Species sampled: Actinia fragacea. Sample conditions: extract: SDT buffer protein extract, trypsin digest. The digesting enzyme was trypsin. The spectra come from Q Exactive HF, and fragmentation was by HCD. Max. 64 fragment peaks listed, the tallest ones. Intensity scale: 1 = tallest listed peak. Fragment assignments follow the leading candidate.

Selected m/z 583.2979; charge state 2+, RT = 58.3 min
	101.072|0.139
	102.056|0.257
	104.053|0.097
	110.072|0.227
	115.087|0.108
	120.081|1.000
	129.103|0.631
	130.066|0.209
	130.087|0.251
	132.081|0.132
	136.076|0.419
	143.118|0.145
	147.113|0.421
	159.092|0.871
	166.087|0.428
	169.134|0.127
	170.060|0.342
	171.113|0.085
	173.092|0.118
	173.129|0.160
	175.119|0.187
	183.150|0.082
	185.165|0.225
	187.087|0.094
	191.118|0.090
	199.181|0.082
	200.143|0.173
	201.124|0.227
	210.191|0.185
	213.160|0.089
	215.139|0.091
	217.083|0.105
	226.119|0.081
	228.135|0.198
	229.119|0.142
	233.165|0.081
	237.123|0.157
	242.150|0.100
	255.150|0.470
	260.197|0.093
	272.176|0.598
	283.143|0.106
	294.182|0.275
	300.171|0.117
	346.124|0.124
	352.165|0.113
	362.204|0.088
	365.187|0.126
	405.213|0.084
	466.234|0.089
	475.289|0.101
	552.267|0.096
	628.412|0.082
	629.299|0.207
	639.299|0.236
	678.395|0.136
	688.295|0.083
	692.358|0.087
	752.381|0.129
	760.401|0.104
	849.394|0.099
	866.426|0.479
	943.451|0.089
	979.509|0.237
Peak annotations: {"120.081": "immonium F", "159.092": "immonium W", "129.103": "y1-H2O", "272.176": "a2", "866.426": "y7", "147.113": "y1", "294.182": "y2", "102.056": "immonium E", "130.087": "y1-NH3", "979.509": "y8", "639.299": "y5", "752.381": "y6", "346.124": "int(SEE)", "300.171": "b2", "849.394": "y7-NH3", "552.267": "y4", "405.213": "y3-H2O"}
Leading candidate: WLNLSEEFK
Assignment confidence: firm, 99%
Mods: none
Formula: C55H80N12O16
Monoisotopic mass: 1164.5815 Da
Protein match: Uncharacterized protein LOC116294664 isoform X1 (LOC116294664, A0A6P8HZX9)
Position in protein: 331-339
Cleavage: one end was not made by the enzyme
Stretches of unproven order: none